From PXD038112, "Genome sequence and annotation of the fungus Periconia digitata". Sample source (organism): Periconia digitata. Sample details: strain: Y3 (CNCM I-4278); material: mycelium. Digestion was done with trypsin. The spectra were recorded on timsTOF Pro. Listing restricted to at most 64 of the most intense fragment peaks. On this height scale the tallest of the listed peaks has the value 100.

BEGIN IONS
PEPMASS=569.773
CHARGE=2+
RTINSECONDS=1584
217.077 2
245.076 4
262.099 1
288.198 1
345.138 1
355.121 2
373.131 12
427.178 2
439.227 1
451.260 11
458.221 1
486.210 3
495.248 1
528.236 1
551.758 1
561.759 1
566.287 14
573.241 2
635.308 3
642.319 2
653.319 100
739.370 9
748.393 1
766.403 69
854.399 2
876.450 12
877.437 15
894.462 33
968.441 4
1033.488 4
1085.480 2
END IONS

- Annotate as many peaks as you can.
  288.198 y2; 451.260 y3; 566.287 y4; 653.319 y5; 766.403 y6; 894.462 y7; 245.076 b2; 373.131 b3; 486.210 b4; 573.241 b5; 635.308 y5-18; 748.393 y6-18; 876.450 y7-18; 877.437 y7-17; 439.227 y7-17^2+; 355.121 b3-18; 217.077 a2; 345.138 a3; 458.221 a4

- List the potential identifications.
  DEQISDYIR
Match confidence: 0.99